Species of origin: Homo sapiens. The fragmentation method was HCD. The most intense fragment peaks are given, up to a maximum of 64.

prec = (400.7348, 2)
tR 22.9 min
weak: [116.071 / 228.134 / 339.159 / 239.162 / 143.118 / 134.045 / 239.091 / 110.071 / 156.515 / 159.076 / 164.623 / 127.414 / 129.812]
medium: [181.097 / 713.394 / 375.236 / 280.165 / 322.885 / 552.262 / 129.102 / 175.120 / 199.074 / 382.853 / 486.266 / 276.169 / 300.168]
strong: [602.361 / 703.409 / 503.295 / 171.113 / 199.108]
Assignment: PTVQVTR
Match probability: 99%
Formula: C34H61N11O11 | Share of listed intensity explained: 78% | Backbone bonds with an ion: 6 of 6 | Protein match: Neurogenin-3 (NEUROG3, Q9Y4Z2) | Neutral mass: 799.455 Da | Residues the ladder does not order: none
Explained peaks: a2+ at 171.113, y1+ at 175.120, b2-H2O+ at 181.097, b2+ at 199.108, int VQ at 228.134, y2+ at 276.169, b3-H2O+ at 280.165, y3+ at 375.236, y4-NH3+ at 486.266, y4+ at 503.295, y5+ at 602.361, y6+ at 703.409